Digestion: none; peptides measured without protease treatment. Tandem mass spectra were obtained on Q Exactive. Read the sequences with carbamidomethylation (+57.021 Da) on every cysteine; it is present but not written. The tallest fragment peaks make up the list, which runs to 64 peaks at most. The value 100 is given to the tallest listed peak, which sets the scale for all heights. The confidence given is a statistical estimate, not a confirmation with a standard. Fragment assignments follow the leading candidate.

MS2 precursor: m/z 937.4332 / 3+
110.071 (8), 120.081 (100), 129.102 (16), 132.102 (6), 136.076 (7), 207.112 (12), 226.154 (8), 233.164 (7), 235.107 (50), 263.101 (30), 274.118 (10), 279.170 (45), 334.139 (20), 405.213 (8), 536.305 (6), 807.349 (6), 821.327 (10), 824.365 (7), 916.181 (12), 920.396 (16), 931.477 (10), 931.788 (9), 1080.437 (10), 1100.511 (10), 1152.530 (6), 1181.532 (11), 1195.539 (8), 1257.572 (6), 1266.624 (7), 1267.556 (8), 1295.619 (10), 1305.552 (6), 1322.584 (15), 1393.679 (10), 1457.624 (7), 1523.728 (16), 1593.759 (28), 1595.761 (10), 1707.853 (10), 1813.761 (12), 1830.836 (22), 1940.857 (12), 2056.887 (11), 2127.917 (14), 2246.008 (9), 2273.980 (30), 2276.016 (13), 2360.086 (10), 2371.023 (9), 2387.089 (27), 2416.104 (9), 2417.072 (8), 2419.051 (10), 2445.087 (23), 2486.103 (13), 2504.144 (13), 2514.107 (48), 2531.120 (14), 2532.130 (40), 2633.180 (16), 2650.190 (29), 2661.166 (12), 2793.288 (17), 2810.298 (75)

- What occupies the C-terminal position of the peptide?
  L/I (leucine or isoleucine).

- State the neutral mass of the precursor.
  2809.278 Da, calculated as (m/z − 1.00728) × 3.

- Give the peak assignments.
  132.102	y1 +L
279.170	y2 +F
536.305	y5 +LGS
263.101	b2 +DF
334.139	b3 +A
821.327	b7
920.396	b8 +V
1080.437	b9 +C
1322.584	b11 +KN
807.349	b13++ +YQ
1813.761	b15 +EA
2056.887	b17 +KD
2127.917	b18 +A
2445.087	b21 +FLG
2532.130	b22 +S
405.213	y4-H2O
1305.552	b11-NH3
2371.023	b20-NH3
2514.107	b22-H2O
1257.572	b22-H2O++
2661.166	b23-H2O
235.107	a2
2504.144	a22
2810.298	precursor
120.081	imm F
136.076	imm Y

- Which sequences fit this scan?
  DFAEDKDVCKNYQEAKDAFLGSFL [0.99]

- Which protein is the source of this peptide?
  Albumin (ALB, P02769, Bos taurus), residues 331 to 354.

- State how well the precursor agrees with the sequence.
  The calculated m/z equals 937.4374; accordingly, the error equals -4.5 ppm.